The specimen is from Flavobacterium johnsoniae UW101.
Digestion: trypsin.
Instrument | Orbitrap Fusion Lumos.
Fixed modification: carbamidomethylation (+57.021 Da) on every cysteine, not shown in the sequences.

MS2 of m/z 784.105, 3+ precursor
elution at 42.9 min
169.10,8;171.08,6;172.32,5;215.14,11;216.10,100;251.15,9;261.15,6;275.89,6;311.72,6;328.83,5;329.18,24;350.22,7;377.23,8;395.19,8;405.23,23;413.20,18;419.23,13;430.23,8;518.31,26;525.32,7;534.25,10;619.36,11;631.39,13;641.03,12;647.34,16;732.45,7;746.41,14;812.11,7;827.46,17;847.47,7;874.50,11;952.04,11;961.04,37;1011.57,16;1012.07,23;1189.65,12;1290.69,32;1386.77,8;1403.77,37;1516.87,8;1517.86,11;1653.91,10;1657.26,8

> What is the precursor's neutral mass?
2349.293 Da, i.e. (m/z − 1.00728) × 3.

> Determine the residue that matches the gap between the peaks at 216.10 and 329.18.
That is a gap of 113.08, so it matches leucine or isoleucine (L/I) (residue mass 113.08).

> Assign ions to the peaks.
{"261.15": "y2 +NK", "419.23": "y4 +GT", "534.25": "y5 +D", "647.34": "y6 +I", "746.41": "y7 +V", "874.50": "y8 +K", "1189.65": "y11 +DLS", "1290.69": "y12 +T", "1403.77": "y13 +I", "1516.87": "y14 +I", "1653.91": "y15 +H", "827.46": "y15++", "961.04": "y18++ +PAV", "1011.57": "y19++ +T", "216.10": "b2 +TN", "329.18": "b3 +I", "430.23": "b4 +T", "952.04": "y18-H2O++", "413.20": "b4-NH3", "169.10": "PA internal", "215.14": "IT internal", "251.15": "HI internal", "350.22": "VHI internal", "405.23": "PAVH internal", "518.31": "PAVHI internal", "631.39": "PAVHII internal", "1012.07": "y19++ 13C", "1517.86": "y14 13C"}

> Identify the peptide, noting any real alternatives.
TNITPAVHIITDLSKVIDGTNK - firm, 99%

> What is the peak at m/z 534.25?
Peak m/z 534.25 -> y5: the last 5 residues (DGTNK), charge 1+.

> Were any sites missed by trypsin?
1; cleavage was missed after K15.

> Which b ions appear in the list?
b2, b3 and b4.